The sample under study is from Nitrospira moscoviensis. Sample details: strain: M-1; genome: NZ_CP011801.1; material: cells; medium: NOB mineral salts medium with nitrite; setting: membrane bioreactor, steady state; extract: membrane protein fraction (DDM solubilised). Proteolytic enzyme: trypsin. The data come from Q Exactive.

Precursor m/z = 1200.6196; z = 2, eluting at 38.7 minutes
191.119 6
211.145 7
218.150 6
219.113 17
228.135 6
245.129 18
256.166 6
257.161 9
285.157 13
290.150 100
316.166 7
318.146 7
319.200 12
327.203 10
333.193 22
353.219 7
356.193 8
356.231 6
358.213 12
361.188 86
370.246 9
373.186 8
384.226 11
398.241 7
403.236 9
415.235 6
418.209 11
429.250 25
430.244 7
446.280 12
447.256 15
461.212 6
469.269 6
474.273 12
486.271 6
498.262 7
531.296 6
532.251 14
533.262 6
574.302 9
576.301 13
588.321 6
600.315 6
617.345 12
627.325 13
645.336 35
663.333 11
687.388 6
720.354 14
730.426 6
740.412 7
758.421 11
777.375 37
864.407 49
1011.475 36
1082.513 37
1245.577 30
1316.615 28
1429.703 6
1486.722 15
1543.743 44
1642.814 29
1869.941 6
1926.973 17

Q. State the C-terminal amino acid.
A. K = lysine.

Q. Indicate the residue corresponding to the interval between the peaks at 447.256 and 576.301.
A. The residue mass of glutamate (E) is 129.043, which matches the gap of 129.045.

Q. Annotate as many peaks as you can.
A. 191.119 = AF-CO internal | 218.150 = y2 | 219.113 = AF internal | 228.135 = IGG internal | 285.157 = IGGG internal | 290.150 = b3 | 319.200 = y3 | 327.203 = GGIV internal | 333.193 = a4 | 361.188 = b4 | 403.236 = AFAI internal | 429.250 = y4-H2O | 446.280 = a5 | 447.256 = y4 | 474.273 = b5 | 531.296 = b6 | 576.301 = y5 | 588.321 = b7 | 617.345 = a8 | 627.325 = b8-H2O | 645.336 = b8 | 663.333 = y6 | 720.354 = y7 | 730.426 = a9 | 740.412 = b9-H2O | 758.421 = b9 | 777.375 = y8 | 864.407 = y9 | 1011.475 = y10 | 1082.513 = y11 | 1245.577 = y12 | 1316.615 = y13 | 1429.703 = y14 | 1486.722 = y15 | 1543.743 = y16 | 1642.814 = y17 | 1869.941 = y20 | 1926.973 = y21

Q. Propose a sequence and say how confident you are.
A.
  AAFAIGGGIVGGLAYAFSGGSEQTAK	99%

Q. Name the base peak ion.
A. What appears at m/z 290.150 is b3, namely the first 3 residues (AAF), charge 1+.

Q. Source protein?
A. Uncharacterized protein (NITMOv2_0186, A0A0K2G6M7), residues 64 to 89.